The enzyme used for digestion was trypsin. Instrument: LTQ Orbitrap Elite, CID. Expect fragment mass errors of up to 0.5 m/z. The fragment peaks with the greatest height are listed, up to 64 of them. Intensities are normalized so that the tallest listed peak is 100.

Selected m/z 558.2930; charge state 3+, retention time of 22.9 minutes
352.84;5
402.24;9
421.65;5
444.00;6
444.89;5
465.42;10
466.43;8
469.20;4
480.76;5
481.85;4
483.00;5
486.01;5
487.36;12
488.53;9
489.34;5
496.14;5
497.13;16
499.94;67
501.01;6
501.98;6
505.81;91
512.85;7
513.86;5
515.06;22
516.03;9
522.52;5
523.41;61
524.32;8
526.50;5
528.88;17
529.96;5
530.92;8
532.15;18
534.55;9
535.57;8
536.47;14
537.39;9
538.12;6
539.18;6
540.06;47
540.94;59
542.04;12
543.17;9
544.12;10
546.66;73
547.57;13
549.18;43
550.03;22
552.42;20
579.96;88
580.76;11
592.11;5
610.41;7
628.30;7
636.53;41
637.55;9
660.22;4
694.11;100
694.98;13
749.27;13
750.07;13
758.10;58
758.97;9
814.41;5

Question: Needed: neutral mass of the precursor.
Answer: Subtract 1.00728 from the m/z and multiply the result by 3: 1671.857 Da.

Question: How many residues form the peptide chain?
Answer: Length: 14 residues.

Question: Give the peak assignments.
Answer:
m/z 694.11: y11++
m/z 505.81: y12+++
m/z 579.96: y9++
m/z 523.41: y8++
m/z 758.10: y12++
m/z 636.53: y10++
m/z 552.42: precursor-H2O+++
m/z 528.88: b10++
m/z 750.07: b13++
m/z 402.24: b4
m/z 628.30: b6
m/z 610.41: b6-H2O

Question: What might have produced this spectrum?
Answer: GTQDILPEDSKKWR
Confidence: near certain

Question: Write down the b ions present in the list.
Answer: b4, b6, b10 and b13.

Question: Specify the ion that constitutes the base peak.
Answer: That's y11++ at m/z 694.11, in other words the last 11 residues (DILPEDSKKWR), charge 2+.

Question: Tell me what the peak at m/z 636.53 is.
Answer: Identity of m/z 636.53: y10++ - the last 10 residues (ILPEDSKKWR), charge 2+.

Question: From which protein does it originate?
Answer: Histidine--tRNA ligase (hisS, P60911), residues 7 to 20; number of other genes with the same peptide: 2.